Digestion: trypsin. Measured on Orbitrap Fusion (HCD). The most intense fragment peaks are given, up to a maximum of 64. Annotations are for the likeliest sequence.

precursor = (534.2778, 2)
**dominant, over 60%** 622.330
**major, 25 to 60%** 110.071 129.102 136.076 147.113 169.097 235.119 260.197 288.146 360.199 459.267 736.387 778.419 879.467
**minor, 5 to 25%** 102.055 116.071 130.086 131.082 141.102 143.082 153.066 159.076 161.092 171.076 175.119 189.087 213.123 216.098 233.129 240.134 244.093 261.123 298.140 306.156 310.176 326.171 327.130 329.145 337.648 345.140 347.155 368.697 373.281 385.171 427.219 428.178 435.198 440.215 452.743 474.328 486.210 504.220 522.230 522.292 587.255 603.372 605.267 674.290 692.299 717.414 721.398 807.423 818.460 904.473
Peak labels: 175.12 y1, 360.20 y3, 459.27 y4, 622.33 y5, 721.40 y6, 778.42 y7, 879.47 y8, 189.09 b2, 347.16 b4, 171.08 b2-H2O, 329.15 b4-H2O, 161.09 a2, 136.08 Imm-Y
Peptide call: TSTGVYVANR, probability 0.99
Monoisotopic mass: 1066.5407 Da
Backbone bonds with an ion: 7 of 9
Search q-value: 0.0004
Order not fixed by the main ion series: T1-S2, A8-N9